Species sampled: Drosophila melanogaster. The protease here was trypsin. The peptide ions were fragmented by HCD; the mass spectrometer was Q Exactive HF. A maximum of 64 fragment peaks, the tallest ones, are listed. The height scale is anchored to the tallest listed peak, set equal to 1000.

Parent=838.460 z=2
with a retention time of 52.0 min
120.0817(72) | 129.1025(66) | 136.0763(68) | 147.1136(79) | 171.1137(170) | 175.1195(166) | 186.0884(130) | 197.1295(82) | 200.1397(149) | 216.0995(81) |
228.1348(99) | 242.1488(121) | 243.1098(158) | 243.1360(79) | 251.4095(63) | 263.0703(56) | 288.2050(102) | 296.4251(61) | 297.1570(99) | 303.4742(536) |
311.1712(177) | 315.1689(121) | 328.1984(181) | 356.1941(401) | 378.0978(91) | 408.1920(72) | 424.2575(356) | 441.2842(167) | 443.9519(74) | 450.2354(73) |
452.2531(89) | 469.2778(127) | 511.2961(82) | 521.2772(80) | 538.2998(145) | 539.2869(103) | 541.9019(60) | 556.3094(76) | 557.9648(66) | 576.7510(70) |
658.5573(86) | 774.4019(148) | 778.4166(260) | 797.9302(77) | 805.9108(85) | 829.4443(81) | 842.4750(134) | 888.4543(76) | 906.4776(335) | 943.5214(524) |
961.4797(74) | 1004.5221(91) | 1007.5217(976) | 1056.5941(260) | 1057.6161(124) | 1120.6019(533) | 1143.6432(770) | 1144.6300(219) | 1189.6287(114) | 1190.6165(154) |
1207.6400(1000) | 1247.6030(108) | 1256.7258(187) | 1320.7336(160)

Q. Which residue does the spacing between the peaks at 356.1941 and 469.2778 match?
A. Observed difference: 113.0837. Matching residue: leucine or isoleucine (L/I). Residue mass: 113.0841.

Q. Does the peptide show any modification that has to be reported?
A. Yes. Mods: oxidation on M11.

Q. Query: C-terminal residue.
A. Arginine, symbol R.

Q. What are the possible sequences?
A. LGANLSLTQTM(ox)EIIR
P(correct): 0.99
Not ruled out: none in contention

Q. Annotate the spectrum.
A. 171.11 -> b2; 175.12 -> y1; 186.09 -> AN internal; 200.14 -> NL-CO internal; 228.13 -> NL internal; 242.15 -> b3; 243.11 -> GAN internal; 243.14 -> EI internal; 288.21 -> y2; 297.16 -> NLS-H2O internal; 315.17 -> NLS internal; 328.20 -> a4; 356.19 -> b4; 441.28 -> a5; 452.25 -> b5-NH3; 469.28 -> b5; 538.30 -> b6-H2O; 539.29 -> b6-NH3; 556.31 -> b6; 778.42 -> y6; 829.44 -> prec-H2O²⁺; 842.48 -> y7-CH4SO; 888.45 -> y7-H2O; 906.48 -> y7; 943.52 -> y8-CH4SO; 1007.52 -> y8; 1120.60 -> y9; 1143.64 -> y10-CH4SO; 1189.63 -> y10-H2O; 1190.62 -> y10-NH3; 1207.64 -> y10; 1256.73 -> y11-CH4SO; 1320.73 -> y11

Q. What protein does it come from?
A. RE51958p (CG6045, Q86NS1), residues 268 to 282; it is shared, with other genes numbering 1.

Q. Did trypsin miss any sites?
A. Count: 0.

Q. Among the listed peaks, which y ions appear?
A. y1, y2, y6, y7, y8, y9, y10 and y11.

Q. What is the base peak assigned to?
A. It is y10 at m/z 1207.6400: the last 10 residues (SLTQTMEIIR), charge 1+.